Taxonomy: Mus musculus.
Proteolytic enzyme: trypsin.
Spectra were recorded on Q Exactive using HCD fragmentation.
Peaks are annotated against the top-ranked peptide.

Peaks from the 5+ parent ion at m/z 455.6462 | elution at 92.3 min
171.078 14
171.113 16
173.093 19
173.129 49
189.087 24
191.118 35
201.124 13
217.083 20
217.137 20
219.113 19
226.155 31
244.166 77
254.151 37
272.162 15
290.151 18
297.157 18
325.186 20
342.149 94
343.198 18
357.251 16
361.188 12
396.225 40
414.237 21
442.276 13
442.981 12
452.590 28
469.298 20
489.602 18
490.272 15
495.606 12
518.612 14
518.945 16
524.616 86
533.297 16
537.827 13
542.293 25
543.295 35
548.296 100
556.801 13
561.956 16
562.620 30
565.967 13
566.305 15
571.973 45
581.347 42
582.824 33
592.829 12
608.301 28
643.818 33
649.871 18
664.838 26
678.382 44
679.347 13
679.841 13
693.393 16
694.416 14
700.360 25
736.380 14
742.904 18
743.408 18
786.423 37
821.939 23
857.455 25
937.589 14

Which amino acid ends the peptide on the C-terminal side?
Lysine (K)

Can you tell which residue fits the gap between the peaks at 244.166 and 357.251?
Gap: 113.085 | Match: leucine or isoleucine (L/I) | Residue mass: 113.084

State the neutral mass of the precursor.
Using (m/z − 1.00728) × 5, the mass is 2273.195 Da.

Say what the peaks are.
244.166 is y2 +PK; 357.251 is y3 +L; 937.589 is y8; 469.298 is y8++; 537.827 is y9++ +H; 581.347 is y10++ +S; 649.871 is y11++ +H; 678.382 is y12++ +G; 452.590 is y12+++; 742.904 is y13++ +E; 495.606 is y13+++; 786.423 is y14++ +S; 524.616 is y14+++; 821.939 is y15++ +A; 548.296 is y15+++; 857.455 is y16++ +A; 571.973 is y16+++; 173.093 is b2 +AT; 272.162 is b3 +V; 343.198 is b4 +A; 414.237 is b5 +A; 226.155 is y2-H2O; 254.151 is b3-H2O; 325.186 is b4-H2O; 396.225 is b5-H2O; 543.295 is b6-H2O; 171.113 is int. VA; 173.129 is int. TV-CO; 189.087 is int. SE-CO; 191.118 is int. AF-CO; 201.124 is int. TV; 217.083 is int. SE; 219.113 is int. AF; 290.151 is int. AAF; 361.188 is int. AAFA; 743.408 is y13++ M+1

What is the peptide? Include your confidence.
ATVAAFAASEGHSHPRVVELPK
Reliability: 0.99

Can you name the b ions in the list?
b2, b3, b4 and b5.